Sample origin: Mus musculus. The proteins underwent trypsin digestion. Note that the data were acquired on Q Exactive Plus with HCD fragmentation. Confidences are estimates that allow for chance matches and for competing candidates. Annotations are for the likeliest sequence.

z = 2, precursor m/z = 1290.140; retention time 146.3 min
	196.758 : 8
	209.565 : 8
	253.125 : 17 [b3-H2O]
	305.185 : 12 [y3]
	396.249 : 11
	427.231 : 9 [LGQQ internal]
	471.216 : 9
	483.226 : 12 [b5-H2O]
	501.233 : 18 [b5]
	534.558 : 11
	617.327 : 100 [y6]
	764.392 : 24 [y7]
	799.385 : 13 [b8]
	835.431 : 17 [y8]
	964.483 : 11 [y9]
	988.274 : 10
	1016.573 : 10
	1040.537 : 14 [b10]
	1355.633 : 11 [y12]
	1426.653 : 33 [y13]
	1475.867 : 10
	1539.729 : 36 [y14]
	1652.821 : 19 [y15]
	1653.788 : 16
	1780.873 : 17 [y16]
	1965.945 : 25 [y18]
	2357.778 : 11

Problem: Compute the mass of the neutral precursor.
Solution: Taking the proton mass 1.00728 off the m/z and then multiplying by 2 gives 2578.265 Da.

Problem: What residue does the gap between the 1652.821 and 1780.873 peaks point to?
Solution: The separation is 128.052, consistent with glutamine (Q) at residue mass 128.059.

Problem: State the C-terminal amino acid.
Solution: Residue: lysine (K).

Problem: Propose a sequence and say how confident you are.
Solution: AAQTELGQQILADFEEAFPSQGTK - confident, 99%

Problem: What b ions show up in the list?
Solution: b5, b8 and b10.